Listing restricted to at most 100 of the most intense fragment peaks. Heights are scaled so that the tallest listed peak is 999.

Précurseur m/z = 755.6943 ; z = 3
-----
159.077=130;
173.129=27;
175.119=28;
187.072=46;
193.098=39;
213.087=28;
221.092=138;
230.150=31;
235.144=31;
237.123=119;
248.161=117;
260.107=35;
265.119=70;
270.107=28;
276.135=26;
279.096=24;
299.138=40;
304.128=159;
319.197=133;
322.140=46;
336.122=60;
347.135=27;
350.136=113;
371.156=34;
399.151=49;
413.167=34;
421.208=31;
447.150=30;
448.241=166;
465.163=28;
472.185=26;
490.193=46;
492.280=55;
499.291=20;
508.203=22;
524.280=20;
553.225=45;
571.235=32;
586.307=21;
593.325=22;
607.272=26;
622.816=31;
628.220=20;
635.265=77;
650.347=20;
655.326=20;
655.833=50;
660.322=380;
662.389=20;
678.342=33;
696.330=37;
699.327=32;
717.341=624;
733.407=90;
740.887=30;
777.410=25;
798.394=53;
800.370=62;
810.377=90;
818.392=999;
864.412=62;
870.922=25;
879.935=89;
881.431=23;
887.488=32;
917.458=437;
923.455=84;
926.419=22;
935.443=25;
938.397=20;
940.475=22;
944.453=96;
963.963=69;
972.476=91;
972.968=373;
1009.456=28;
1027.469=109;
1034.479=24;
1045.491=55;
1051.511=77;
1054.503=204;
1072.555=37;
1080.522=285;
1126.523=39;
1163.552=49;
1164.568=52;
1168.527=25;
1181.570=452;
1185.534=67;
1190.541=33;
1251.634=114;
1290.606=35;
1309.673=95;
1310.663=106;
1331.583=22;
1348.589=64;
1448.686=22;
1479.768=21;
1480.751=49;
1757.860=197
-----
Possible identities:
- GTYGEYDGLKTYVTGPDEATK (prob. 99%)
Modified residues: none
Chemical formula: C100H149N23O37
Theoretical neutral mass: 2264.0485 Da
Error: +5.6 ppm
Cleavages seen: 14 of 20
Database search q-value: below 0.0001
Precursor neutral mass: 2264.061 Da
Fragment matches: 159.077 (b2); 187.072 (GE internal); 193.098 (YG-CO internal); 213.087 (PD internal); 221.092 (YG internal); 230.150 (y2-H2O); 237.123 (TY-CO internal); 248.161 (y2); 265.119 (TY internal); 270.107 (GPD internal); 279.096 (YD internal); 304.128 (b3-H2O); 319.197 (y3); 322.140 (b3); 336.122 (YDG internal); 350.136 (YGE internal); 371.156 (TGPD internal); 399.151 (GPDE internal); 413.167 (PDEA internal); 421.208 (YVTG internal); 448.241 (y4); 465.163 (GEYD internal); 490.193 (b5-H2O); 492.280 (KTYV internal); 508.203 (b5); 660.322 (y6); 699.327 (y7-H2O); 717.341 (y7); 800.370 (y8-H2O); 818.392 (y8); 870.922 (y16-NH3^2); 917.458 (y9); 935.443 (y17-NH3^2); 938.397 (b9-H2O); 963.963 (y18-NH3^2); 972.476 (y18^2); 1009.456 (b19^2); 1045.491 (y19-NH3^2); 1080.522 (y10); 1163.552 (y11-H2O); 1168.527 (b11-NH3); 1181.570 (y11); 1185.534 (b11); 1309.673 (y12); 1331.583 (b12-NH3); 1348.589 (b12); 1479.768 (y14); 1757.860 (y16)
Probably mixed in: VC[Carbamidomethyl]SIQLNGDTTFR (2+), giving 175.119 (y1); 260.107 (b2); 524.280 (y4); 696.330 (y6); 810.377 (y7); 923.455 (y8); 1051.511 (y9); 1251.634 (y11)

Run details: The sample under study is from Sordaria macrospora. Sample details: strain: R19027 (wild type); genotype: wild type; genome: PRJNA391581; material: mycelium; time: 7 days; medium: BMM liquid medium; method: trypsin digestion, pH 8. Enzyme used for proteolysis: trypsin.